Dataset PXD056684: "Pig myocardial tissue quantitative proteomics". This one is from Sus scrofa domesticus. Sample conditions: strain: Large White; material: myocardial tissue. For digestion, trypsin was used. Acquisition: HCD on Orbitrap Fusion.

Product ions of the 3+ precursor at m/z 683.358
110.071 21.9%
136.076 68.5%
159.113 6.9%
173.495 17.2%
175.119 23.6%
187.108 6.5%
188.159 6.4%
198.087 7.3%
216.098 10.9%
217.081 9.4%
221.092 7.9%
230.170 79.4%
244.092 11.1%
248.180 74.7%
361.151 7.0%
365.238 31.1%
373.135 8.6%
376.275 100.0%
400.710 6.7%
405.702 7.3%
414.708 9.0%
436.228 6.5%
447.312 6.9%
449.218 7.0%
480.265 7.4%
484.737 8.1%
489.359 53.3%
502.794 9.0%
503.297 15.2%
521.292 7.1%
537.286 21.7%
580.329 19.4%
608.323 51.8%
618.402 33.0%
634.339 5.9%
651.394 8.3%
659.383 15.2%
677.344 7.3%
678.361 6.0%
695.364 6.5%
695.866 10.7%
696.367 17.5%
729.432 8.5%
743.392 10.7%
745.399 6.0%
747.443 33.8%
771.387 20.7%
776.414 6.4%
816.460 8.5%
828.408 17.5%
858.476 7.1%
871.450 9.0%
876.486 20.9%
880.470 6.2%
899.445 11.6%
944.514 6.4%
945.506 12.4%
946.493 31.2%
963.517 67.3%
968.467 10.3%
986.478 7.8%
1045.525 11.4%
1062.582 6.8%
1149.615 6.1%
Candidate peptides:
* [+229.1629]-YSGAYGASVSEEELK[+229.1629] (99%)
Intensity explained: 68%
Cleavages seen: 13 of 14
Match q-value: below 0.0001
Precursor neutral mass: 2047.052 Da
Annotated peaks: 136.076 [Imm-Y], 159.113 [int SV-CO], 187.108 [int SV], 198.087 [int SGA-H2O], 216.098 [int SGA], 217.081 [int SE], 221.092 [int YG], 230.170 [cleaved tag], 365.238 [a1], 376.275 [y1], 480.265 [b2], 489.359 [y2], 537.286 [b3], 580.329 [a4], 608.323 [b4], 618.402 [y3], 729.432 [y4-H2O], 743.392 [a5], 747.443 [y4], 771.387 [b5], 828.408 [b6], 858.476 [y5-H2O], 871.450 [a7], 876.486 [y5], 899.445 [b7], 945.506 [y6-H2O], 946.493 [y6-NH3], 963.517 [y6], 968.467 [b8-H2O], 986.478 [b8], 1062.582 [y7], 1149.615 [y8]